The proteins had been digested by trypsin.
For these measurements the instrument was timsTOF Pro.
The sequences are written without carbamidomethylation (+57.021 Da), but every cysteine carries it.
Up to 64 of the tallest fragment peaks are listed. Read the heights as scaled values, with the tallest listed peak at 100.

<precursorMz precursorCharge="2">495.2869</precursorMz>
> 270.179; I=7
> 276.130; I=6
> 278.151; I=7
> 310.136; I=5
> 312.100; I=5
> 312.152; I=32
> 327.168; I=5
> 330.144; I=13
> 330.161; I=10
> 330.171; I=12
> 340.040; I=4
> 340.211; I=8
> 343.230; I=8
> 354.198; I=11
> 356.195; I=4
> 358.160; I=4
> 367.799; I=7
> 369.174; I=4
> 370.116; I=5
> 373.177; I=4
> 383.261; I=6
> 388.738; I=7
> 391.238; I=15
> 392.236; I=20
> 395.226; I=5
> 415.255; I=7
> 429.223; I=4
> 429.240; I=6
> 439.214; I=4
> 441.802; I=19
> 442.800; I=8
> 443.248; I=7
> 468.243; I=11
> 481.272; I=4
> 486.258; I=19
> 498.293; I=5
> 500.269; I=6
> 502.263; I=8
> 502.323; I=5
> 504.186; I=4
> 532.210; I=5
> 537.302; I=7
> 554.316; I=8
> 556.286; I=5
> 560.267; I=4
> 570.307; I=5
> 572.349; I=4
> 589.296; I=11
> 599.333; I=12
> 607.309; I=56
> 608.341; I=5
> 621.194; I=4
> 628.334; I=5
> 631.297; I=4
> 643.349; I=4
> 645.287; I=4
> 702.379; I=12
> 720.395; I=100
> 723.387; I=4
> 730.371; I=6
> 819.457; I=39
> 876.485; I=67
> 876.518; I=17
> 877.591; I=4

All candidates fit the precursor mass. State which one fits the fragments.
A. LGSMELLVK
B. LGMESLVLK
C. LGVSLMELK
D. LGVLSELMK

Answer D: LGVLSELMK.

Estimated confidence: 99%
Explained peaks: 720.395 y6 | 876.485 y8 | 607.309 y5 | 819.457 y7 | 312.152 int(LSE-H2O) | 391.238 y3 | 599.333 b6 | 702.379 y6-H2O | 589.296 y5-H2O | 330.161 int(LSE) | 502.263 y4-H2O | 278.151 y2 | 443.248 int(LSEL) | 270.179 b3 | 383.261 b4